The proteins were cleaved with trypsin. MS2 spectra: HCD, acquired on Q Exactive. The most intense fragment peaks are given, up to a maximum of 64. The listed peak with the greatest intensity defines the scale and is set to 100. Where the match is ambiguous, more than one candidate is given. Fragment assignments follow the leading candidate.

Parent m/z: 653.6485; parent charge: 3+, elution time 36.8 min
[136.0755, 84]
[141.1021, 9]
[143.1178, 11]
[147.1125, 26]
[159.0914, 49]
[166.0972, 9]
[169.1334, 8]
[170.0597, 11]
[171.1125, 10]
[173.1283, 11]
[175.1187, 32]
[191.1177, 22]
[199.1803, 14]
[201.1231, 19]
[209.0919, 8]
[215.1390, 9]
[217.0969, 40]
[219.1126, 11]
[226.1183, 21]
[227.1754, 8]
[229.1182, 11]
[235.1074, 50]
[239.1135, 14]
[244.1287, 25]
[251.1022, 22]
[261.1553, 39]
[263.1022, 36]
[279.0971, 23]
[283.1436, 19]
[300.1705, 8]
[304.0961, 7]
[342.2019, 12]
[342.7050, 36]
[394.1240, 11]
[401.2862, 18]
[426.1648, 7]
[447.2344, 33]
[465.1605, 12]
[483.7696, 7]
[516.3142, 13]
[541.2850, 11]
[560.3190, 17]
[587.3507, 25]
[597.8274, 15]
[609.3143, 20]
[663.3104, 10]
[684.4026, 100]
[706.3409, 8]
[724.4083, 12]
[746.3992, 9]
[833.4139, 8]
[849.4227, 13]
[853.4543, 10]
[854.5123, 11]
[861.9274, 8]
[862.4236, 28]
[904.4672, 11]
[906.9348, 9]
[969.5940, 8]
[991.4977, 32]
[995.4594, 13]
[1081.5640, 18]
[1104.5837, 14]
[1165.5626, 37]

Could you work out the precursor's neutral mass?
In daltons, 1957.924, from (m/z − 1.00728) × 3.

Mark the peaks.
136.0755 (Y immonium); 147.1125 (y1); 159.0914 (W immonium); 235.1074 (a2); 244.1287 (y2-17); 261.1553 (y2); 263.1022 (b2); 394.1240 (internal DYD); 426.1648 (b3); 447.2344 (y3); 465.1605 (internal DYDA); 560.3190 (y4); 746.3992 (y5); 904.4672 (y7); 991.4977 (y8); 1104.5837 (y9)

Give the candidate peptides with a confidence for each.
FDYDADKISGTWLWNK
Posterior probability: 99%

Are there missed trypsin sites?
Missed sites: 1, after K7.

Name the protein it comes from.
Amine oxidase (Cthe_2149, A3DHC3, Acetivibrio thermocellus), residues 160 to 175.